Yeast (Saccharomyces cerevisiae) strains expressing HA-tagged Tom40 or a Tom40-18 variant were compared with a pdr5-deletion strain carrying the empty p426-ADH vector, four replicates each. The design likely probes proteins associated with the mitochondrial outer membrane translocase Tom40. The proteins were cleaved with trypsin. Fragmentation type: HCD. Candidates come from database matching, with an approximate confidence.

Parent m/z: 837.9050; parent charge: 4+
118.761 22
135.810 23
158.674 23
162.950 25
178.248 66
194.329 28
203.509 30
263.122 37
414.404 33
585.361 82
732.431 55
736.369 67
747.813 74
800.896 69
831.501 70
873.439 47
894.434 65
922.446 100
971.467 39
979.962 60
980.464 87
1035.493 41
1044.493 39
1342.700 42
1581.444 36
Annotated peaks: 585.361 -> b5 | 732.431 -> b6 | 736.369 -> y6 | 800.896 -> y14(2+) | 831.501 -> b7 | 873.439 -> y7 | 922.446 -> y17(2+) | 971.467 -> y18-NH3(2+) | 979.962 -> y18(2+) | 980.464 -> y18(2+) isotope | 1035.493 -> y19-NH3(2+) | 1044.493 -> b19-H2O(2+) | 1342.700 -> y12
Interpretation: KTELIFVDDNSQDGSVEEVDALAHQGYNVR, 90%
Theoretical neutral mass: 3347.5906 Da
Precursor mass error: +0.1 ppm
Explained intensity: 63%
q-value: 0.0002
Neutral mass: 3347.591 Da
Order taken from the database: K1-I5, D8-Q12, G14-V16, V19-A23, Q25-R30